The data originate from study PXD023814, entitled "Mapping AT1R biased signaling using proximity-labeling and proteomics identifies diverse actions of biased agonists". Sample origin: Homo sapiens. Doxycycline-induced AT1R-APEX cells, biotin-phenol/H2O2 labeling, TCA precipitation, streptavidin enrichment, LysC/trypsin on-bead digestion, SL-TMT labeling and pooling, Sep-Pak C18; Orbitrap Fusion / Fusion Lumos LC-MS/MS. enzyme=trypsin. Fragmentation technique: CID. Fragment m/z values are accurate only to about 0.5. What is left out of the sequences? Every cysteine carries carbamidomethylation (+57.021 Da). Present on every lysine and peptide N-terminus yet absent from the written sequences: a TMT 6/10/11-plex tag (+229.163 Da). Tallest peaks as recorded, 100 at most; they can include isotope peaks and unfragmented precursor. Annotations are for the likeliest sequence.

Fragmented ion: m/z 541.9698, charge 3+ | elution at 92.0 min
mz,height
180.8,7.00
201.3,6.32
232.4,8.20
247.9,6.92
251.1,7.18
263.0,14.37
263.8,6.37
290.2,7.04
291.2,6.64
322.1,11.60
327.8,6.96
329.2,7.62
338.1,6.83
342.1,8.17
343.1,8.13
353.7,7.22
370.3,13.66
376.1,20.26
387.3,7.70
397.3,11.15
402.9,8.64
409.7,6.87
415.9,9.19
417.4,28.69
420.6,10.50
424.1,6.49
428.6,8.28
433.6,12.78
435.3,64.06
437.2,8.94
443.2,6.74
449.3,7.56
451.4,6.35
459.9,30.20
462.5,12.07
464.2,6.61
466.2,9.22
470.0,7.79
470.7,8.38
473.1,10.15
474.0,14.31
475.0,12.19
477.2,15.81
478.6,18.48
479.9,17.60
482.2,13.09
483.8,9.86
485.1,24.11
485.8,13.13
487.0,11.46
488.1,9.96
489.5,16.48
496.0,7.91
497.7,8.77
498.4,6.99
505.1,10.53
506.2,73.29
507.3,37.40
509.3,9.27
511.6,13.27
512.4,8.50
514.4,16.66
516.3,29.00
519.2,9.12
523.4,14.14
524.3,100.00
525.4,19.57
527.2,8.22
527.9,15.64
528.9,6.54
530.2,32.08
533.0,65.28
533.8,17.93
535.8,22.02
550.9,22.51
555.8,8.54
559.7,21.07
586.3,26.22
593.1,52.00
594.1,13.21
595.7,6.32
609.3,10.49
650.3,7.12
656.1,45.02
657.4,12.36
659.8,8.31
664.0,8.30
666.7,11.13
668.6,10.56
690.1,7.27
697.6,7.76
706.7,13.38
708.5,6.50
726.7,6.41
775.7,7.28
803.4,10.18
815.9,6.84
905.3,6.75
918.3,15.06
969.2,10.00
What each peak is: 353.7 y6++ | 435.3 y3 | 459.9 b6++ | 506.2 y4 | 509.3 b3-H2O | 516.3 b7++ | 527.2 b3 | 559.7 b8++ | 593.1 y5 | 594.1 y5 iso1 | 656.1 b4 | 803.4 b5 | 918.3 b6
Shortlist:
1. LPSEFDLSAFLR [confident]
Modifications: only the fixed ones | Formula: C73[13C]4H119N16[15N]O21 | Mass error: +0.3 ppm | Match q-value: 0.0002 | Protein: Beta-galactosidase (lacZ, P00722) | Position in protein: 168-179 | Taxon: Escherichia coli | Neutral mass: 1622.888 Da | Order taken from the database: L1-S3, F10-R12